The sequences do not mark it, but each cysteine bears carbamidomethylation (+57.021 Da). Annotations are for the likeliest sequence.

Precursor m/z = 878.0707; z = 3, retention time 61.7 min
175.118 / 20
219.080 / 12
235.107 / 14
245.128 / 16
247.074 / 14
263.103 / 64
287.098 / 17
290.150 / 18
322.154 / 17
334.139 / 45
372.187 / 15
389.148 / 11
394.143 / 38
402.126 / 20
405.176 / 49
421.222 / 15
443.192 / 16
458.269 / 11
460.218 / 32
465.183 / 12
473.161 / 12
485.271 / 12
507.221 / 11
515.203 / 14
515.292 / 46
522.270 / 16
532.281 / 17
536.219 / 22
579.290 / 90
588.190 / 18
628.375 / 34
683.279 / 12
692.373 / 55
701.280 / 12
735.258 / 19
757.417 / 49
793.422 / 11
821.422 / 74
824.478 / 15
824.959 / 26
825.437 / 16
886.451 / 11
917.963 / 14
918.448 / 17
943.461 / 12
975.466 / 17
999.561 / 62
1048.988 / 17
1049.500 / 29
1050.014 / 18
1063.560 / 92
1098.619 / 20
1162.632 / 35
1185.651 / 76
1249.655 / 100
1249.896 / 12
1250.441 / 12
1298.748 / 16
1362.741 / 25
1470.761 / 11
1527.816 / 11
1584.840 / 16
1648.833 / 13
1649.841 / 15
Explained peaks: 175.118 y1 | 322.154 y2 | 421.222 y3 | 522.270 y4 | 579.290 y5 | 692.373 y6 | 821.422 y7 | 1063.560 y8 | 532.281 y8^2 | 1162.632 y9 | 1249.655 y10 | 1362.741 y11 | 1648.833 y15 | 917.963 y17^2 | 975.466 y18^2 | 1048.988 y19^2 | 290.150 b3 | 405.176 b4 | 536.219 b5 | 683.279 b6 | 458.269 y4-CH4SO | 515.292 y5-CH4SO | 628.375 y6-CH4SO | 757.417 y7-CH4SO | 999.561 y8-CH4SO | 1098.619 y9-CH4SO | 1185.651 y10-CH4SO | 1298.748 y11-CH4SO | 1527.816 y14-CH4SO | 1584.840 y15-CH4SO | 943.461 y18-CH4SO^2 | 219.080 int. DM-CO | 235.107 int. FD-CO | 247.074 int. DM | 263.103 int. FD | 287.098 int. DGGG | 334.139 int. AFD | 372.187 int. K[+114.0429]E | 394.143 int. FDM | 465.183 int. AFDM | 485.271 int. K[+114.0429]EL | 1649.841 y15 iso1
Proposed peptide: AAFDMFDADGGGDISVK[+114.0429]ELGTVM[+15.9949]R (prob. 0.99)
PTMs: a diglycine remnant of ubiquitin on K17 and oxidation on M23 | Chemical formula: C111H174N30O40S2 | Theoretical neutral mass: 2631.1945 Da | Mass error: -1.6 ppm | Matched intensity: 79% | From protein: Troponin C, skeletal muscle (Tnnc2, P20801) | Protein positions: 22-45

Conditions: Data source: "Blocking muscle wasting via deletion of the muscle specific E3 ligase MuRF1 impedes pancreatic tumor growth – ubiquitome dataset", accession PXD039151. The analysed material came from Mus musculus. Sample details: material: tibialis anterior muscle (pooled); extract: diGly (K-ε-GG) ubiquitin remnant peptide enrichment. Cleaved with trypsin. Instrument and fragmentation method: Orbitrap Fusion Lumos, HCD.